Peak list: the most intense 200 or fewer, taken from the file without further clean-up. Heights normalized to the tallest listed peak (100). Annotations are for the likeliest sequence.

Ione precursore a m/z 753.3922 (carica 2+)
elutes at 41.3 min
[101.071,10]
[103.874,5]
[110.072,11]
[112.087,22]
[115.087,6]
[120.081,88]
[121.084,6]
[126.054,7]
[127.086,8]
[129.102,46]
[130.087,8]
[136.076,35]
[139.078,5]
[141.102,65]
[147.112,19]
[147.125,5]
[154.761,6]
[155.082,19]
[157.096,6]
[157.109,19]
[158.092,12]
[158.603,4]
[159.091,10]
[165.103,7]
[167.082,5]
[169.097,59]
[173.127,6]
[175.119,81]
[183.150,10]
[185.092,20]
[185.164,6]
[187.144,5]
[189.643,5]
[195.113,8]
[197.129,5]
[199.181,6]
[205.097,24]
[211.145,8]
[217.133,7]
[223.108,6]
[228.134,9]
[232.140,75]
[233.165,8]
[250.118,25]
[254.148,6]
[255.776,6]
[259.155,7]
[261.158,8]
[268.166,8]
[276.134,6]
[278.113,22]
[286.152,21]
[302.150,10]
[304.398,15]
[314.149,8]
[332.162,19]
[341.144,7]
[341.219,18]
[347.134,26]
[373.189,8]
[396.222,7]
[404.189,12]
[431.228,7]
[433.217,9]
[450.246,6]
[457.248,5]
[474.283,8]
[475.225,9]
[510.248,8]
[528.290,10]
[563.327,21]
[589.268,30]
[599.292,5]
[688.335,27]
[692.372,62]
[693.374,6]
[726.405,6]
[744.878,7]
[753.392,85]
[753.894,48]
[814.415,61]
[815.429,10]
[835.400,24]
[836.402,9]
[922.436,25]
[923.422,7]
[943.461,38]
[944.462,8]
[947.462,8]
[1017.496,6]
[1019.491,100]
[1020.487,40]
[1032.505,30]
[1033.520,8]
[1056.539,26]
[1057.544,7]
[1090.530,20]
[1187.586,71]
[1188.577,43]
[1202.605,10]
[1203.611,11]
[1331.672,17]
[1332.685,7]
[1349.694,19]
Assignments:
y1 +R: 175.119
y3 +FQ: 450.246
y4 +L: 563.327
y5 +E: 692.372
y9: 1032.505
y11 +GL: 1202.605
y12 +F: 1349.694
b4: 474.283
b8: 814.415
b9 +E: 943.461
b10 +L: 1056.539
b11 +F: 1203.611
b12 +Q: 1331.672
y1-H2O: 157.109
y1-NH3: 158.092
y2-NH3: 286.152
y3-NH3: 433.217
b4-NH3: 457.248
precursor-NH3++: 744.878
precursor++: 753.392
int(GLP): 268.166
int(PGAD): 341.144
Q immonium: 101.071
R-NH3 immonium: 112.087
F immonium: 120.081
F immonium isotope: 121.084
y5 isotope: 693.374
precursor++ isotope: 753.894
b9 isotope: 944.462
b10 isotope: 1057.544
b12 isotope: 1332.685
Leading candidate: RFGLPGADELFQR 0.90
Modifications: none; Molecular formula: C68H104N20O19; Theoretical neutral mass: 1504.7787 Da; Precursor error: -5.8 ppm; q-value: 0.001

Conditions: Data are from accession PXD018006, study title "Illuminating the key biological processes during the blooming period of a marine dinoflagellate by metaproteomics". organism=Prorocentrum donghaiense. Experimental condition: material: cells (field phytoplankton); setting: coastal sea, dinoflagellate bloom area; extract: tryptic peptides, high-pH reversed-phase fraction. The proteins had been digested by trypsin. Instrument used: Q Exactive HF. Fragmentation used: HCD.